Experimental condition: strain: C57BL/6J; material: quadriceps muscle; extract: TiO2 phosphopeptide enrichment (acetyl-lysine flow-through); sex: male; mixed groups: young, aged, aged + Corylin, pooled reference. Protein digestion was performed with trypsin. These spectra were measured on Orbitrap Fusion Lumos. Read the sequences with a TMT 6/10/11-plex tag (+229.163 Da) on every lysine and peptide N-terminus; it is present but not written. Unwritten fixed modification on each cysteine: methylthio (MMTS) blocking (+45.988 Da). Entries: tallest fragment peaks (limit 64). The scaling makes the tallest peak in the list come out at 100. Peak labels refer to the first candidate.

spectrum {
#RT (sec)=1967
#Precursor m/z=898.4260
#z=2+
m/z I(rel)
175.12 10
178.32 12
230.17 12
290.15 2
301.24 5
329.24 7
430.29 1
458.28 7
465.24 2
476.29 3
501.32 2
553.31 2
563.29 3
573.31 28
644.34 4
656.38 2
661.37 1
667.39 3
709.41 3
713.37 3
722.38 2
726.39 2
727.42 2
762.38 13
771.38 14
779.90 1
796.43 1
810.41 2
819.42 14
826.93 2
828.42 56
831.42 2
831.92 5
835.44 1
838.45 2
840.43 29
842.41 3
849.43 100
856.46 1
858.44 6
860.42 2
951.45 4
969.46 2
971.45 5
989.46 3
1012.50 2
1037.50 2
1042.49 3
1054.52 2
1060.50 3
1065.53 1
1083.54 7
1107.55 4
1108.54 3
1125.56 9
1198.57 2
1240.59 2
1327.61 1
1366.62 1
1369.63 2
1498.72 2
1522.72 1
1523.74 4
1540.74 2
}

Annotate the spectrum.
{"175.12": "y_1+", "290.15": "y_2+", "656.38": "y_5+", "727.42": "y_6+", "856.46": "y_7+", "329.24": "b_1+", "458.28": "b_2+", "573.31": "b_3+", "644.34": "b_4+", "709.41": "y_6-H2O+", "838.45": "y_7-H2O+", "1054.52": "y_9-H3PO4+", "1125.56": "y_10-H3PO4+", "563.29": "y_10-H3PO4++", "1240.59": "y_11-H3PO4+", "1369.63": "y_12-H3PO4+", "713.37": "b_5-H3PO4+", "842.41": "b_6-H3PO4+", "971.45": "b_7-H3PO4+", "1042.49": "b_8-H3PO4+", "1523.74": "b_12-H3PO4+", "762.38": "b_12-H3PO4++", "301.24": "a_1+", "430.29": "a_2+", "849.43": "precursor-H3PO4++", "230.17": "intact tag"}

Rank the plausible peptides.
VEDAS[Phospho]EEAPLRDR (0.99)

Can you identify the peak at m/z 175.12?
You are looking at y_1+ at m/z 175.12, which corresponds to the last residue (R), charge 1+.

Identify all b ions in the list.
b1, b2, b3 and b4.